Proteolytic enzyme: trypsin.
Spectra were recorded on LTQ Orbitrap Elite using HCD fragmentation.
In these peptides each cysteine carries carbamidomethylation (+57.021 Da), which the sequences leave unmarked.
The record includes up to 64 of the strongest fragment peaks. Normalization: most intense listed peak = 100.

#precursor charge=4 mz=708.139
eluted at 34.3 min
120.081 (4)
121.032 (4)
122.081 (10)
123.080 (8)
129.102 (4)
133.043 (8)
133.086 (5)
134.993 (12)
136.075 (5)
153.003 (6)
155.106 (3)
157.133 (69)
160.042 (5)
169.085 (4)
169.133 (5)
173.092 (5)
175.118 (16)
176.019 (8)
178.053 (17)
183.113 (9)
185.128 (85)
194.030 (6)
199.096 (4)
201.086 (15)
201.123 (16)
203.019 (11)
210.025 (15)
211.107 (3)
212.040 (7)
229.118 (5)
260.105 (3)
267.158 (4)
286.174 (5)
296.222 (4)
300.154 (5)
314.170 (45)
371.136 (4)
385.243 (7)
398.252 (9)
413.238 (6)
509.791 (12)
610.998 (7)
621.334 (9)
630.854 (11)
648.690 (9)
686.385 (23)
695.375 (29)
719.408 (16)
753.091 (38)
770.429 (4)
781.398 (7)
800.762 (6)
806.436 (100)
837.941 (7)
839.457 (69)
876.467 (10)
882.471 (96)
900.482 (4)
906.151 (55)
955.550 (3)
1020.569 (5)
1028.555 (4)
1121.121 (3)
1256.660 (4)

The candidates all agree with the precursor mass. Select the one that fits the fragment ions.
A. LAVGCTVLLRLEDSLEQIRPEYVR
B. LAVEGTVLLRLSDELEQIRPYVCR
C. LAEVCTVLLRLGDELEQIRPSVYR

Select C (LAEVCTVLLRLGDELEQIRPSVYR). Matched fragment ions of the b and y series: 5 for A, 6 for B and 19 for C.

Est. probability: 0.99
Fragment matches:
m/z 806.436: y20+++
m/z 882.471: y22+++
m/z 185.128: b2
m/z 157.133: a2
m/z 839.457: y21+++
m/z 906.151: y23+++
m/z 314.170: b3
m/z 753.091: y19+++
m/z 695.375: y11++
m/z 686.385: y17+++
m/z 175.118: y1
m/z 719.408: y18+++
m/z 201.123: internal TV
m/z 201.086: internal AE
m/z 509.791: y8++
m/z 630.854: y10++
m/z 183.113: internal TV-H2O
m/z 648.690: y16+++
m/z 621.334: y5
m/z 398.252: internal QIR
m/z 133.043: imm(C(cam))
m/z 781.398: y13++
m/z 385.243: a4
m/z 837.941: y14++
m/z 610.998: y15+++
m/z 413.238: b4
m/z 229.118: internal EV
m/z 1020.569: y17-NH3++
m/z 136.075: imm(Y)
m/z 300.154: internal AEV
m/z 173.092: internal AE-CO
m/z 286.174: a3
m/z 211.107: internal EV-H2O
m/z 260.105: internal VC